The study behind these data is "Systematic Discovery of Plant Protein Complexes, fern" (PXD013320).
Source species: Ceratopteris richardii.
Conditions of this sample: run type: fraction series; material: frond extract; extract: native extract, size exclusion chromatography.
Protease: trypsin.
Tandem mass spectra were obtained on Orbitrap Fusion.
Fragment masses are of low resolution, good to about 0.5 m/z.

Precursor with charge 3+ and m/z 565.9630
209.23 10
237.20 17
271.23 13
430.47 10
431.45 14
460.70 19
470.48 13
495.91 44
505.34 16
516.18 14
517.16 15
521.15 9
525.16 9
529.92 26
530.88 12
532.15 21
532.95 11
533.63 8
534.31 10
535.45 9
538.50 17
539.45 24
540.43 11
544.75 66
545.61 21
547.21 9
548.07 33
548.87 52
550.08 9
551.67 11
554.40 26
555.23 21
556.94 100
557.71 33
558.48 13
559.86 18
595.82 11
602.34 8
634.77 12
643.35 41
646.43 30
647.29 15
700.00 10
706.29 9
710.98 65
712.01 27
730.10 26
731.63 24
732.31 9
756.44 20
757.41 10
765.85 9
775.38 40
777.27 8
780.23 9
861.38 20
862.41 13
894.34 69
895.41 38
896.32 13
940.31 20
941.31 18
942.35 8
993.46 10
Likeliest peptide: M(+15.99)KETAEAYLGRPVSK
Estimated confidence: confident, 99%
Modifications: oxidation on M1
Molecular formula: C73H122N20O24S
Calculated mass: 1694.8662 Da
Mass error: +0.6 ppm
Explained intensity: 22%
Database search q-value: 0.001
Peak annotations:
y9++ 495.91
y11++ 595.82
y6 643.35
y12++ 646.43
b6 706.29
y13++ 710.98
y7 756.44
y7 M+1 757.41
b14++ or y14++ 775.38
b7 777.27
b8 940.31